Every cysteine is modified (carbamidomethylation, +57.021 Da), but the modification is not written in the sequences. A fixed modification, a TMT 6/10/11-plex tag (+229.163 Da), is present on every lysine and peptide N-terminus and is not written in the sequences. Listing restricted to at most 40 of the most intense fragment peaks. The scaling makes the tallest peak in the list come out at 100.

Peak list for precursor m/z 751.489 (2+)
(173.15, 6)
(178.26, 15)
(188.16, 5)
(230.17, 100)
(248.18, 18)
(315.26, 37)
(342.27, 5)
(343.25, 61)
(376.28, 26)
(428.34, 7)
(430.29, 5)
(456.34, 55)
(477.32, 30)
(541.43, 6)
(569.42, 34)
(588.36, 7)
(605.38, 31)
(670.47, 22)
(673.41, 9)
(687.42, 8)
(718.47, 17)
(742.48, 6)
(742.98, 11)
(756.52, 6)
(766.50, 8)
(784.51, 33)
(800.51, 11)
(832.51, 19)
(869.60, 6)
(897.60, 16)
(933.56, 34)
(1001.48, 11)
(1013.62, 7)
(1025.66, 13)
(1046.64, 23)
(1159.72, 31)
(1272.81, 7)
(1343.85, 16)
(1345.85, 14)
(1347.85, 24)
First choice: ILLTNIQTK
Probability: 99%
Competing matches: none found
Chemical formula: C63[13C]8H126N14[15N]2O18; Share of listed intensity explained: 80%; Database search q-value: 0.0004; Source protein: Bifunctional coenzyme A synthase (Coasy, G3HLX5); Position in protein: 85-93; Organism: Cricetulus griseus; Precursor neutral mass: 1500.963 Da; Residues whose order the peaks leave open: none
Matched peaks:
(173.15, 6) [?]
(178.26, 15) [?]
(188.16, 5) [?]
(230.17, 100) [whole tag]
(248.18, 18) [?]
(315.26, 37) [a1]
(342.27, 5) [?]
(343.25, 61) [b1]
(376.28, 26) [y1]
(428.34, 7) [a2]
(430.29, 5) [?]
(456.34, 55) [b2]
(477.32, 30) [y2]
(541.43, 6) [a3]
(569.42, 34) [b3]
(588.36, 7) [y3-NH3]
(605.38, 31) [y3]
(670.47, 22) [b4]
(673.41, 9) [?]
(687.42, 8) [?]
(718.47, 17) [y4]
(742.48, 6) [precursor-H2O²⁺]
(742.98, 11) [precursor-NH3²⁺]
(756.52, 6) [a5]
(766.50, 8) [b5-H2O]
(784.51, 33) [b5]
(800.51, 11) [?]
(832.51, 19) [y5]
(869.60, 6) [a6]
(897.60, 16) [b6]
(933.56, 34) [y6]
(1001.48, 11) [?]
(1013.62, 7) [?]
(1025.66, 13) [b7]
(1046.64, 23) [y7]
(1159.72, 31) [y8]
(1272.81, 7) [?]
(1343.85, 16) [?]
(1345.85, 14) [?]
(1347.85, 24) [?]

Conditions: Sampled organism(s): Cricetulus griseus. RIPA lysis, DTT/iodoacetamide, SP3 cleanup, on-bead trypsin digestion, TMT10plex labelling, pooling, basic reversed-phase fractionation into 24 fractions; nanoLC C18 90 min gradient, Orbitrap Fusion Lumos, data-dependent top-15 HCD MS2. Sample conditions: tmt channels: CHO-K1-IgG cells, CHL-YN-IgG cells, lung tissue (triplicates); fraction: 23. The proteins were cleaved with trypsin. Run on Orbitrap Fusion Lumos, fragmented with HCD.